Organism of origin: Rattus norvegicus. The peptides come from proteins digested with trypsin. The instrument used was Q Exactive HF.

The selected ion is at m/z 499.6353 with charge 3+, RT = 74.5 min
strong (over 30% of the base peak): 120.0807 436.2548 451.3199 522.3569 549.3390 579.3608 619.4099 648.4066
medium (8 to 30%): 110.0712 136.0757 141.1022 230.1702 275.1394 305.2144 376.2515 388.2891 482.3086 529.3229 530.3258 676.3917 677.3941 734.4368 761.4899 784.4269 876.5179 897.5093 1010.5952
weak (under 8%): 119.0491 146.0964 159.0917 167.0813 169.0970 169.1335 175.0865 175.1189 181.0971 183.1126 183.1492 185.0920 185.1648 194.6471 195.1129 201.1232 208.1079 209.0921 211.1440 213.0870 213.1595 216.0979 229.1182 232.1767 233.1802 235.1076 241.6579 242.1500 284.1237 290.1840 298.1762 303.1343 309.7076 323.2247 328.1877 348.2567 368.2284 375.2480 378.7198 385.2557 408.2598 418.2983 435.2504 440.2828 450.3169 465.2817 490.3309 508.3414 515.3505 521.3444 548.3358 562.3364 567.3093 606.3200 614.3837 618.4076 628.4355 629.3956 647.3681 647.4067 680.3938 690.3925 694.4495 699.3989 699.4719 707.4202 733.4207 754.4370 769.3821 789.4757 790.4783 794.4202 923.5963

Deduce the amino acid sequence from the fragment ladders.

The 3+ precursor ion, m/z 499.6353, has neutral mass 1495.884 Da.

From a start of water plus a proton (19.018), the y ions read from the C-terminal end:
y1 175.1189: +156.1011 = R
y3 385.2557: +210.1368 = a gap, perhaps L/I + P
y4 482.3086: +97.0529 = P
y5 579.3608: +97.0522 = P
y6 707.4202: +128.0594 = Q
Spacing between the final y ion and MH+: 789.47 = unidentified residues

b series (read from the N-terminus; start 1.007, a proton):
b1 376.2515: +375.2442 = A with the terminal +304.21
b3 530.3258: +154.0743 = a gap, perhaps G + P
b4 677.3941: +147.0683 = F
b5 790.4783: +113.0842 = L/I

The steps fix [TMTpro]-A[154.0743 Da]FLQPP[210.1368 Da]R, where a mass stands for residues that they leave open. Leu and Ile weigh the same, so both are written L.

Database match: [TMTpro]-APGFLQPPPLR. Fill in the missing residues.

PG accounts for the 154.0743 gap (calc. 154.074).
PL accounts for the 210.1368 gap (calc. 210.137).
The peptide's calculated mass is 1495.884 Da.

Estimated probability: 99%
Fragment matches: {"175.1189": "y1+", "385.2557": "y3+", "482.3086": "y4+", "241.6579": "y4++", "579.3608": "y5+", "290.1840": "y5++", "707.4202": "y6+", "376.2515": "b1+", "530.3258": "b3+", "677.3941": "b4+", "790.4783": "b5+", "368.2284": "y3-NH3+", "465.2817": "y4-NH3+", "562.3364": "y5-NH3+", "690.3925": "y6-NH3+", "348.2567": "a1+", "120.0807": "Imm-F", "305.2144": "whole tag"}